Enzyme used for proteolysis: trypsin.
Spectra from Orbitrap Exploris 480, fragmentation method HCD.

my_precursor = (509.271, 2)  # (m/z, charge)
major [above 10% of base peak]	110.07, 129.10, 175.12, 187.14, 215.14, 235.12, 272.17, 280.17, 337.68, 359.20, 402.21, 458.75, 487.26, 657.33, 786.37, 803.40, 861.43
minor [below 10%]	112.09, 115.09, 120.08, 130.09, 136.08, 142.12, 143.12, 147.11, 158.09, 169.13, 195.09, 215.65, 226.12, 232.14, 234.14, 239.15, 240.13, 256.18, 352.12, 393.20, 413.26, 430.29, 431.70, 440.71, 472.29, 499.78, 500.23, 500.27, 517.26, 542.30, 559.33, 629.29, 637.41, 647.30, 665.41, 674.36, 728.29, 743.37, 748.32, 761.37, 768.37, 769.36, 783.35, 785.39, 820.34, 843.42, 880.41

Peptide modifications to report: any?
Nope.

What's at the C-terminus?
The residue is arginine (R).

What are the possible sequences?
- TIEDEVRR, 0.99

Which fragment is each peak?
112.09: R-NH3 immonium
158.09: y1-NH3
175.12: y1
187.14: a2
215.14: b2
256.18: int VR
280.17: y4²⁺
337.68: y5²⁺
393.20: y6-H2O²⁺
402.21: y6²⁺
413.26: y3-NH3
430.29: y3
458.75: y7²⁺
542.30: y4-NH3
559.33: y4
657.33: y5-NH3
674.36: y5
785.39: y6-H2O
786.37: y6-NH3
803.40: y6
843.42: b7

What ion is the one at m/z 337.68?
Peak at m/z 337.68, assigned y5²⁺: the last 5 residues (DEVRR), charge 2+.

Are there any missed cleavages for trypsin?
n = 1; after R7.